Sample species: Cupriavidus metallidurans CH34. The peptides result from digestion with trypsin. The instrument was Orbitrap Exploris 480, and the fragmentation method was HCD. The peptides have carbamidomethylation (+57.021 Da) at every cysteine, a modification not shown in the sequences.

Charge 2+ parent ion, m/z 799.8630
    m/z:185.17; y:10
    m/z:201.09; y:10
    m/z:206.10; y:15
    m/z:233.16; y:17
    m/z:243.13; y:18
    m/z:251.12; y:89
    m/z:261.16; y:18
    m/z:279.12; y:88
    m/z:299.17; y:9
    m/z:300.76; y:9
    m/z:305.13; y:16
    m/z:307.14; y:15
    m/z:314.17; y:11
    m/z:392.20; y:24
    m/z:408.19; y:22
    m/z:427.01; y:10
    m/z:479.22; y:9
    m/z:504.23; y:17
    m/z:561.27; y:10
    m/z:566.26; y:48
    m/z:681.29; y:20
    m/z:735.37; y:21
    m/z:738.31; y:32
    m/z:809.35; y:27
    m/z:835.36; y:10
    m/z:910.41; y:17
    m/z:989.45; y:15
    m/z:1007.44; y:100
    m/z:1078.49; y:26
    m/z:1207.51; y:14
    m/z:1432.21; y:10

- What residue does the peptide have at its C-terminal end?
  K = lysine.

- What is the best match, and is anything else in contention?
  MFIEAPTAGN[Deamidated]SATCK (confidence 0.98)

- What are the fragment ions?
  1007.44: y10, 251.12: a2, 279.12: b2, 566.26: y5, 738.31: y7, 809.35: y8, 1078.49: y11, 392.20: b3, 408.19: y3, 681.29: y6, 243.13: internal IE, 910.41: y9, 504.23: y10^2+, 989.45: y10-H2O, 307.14: y2, 1207.51: y12, 314.17: internal IEA, 201.09: internal EA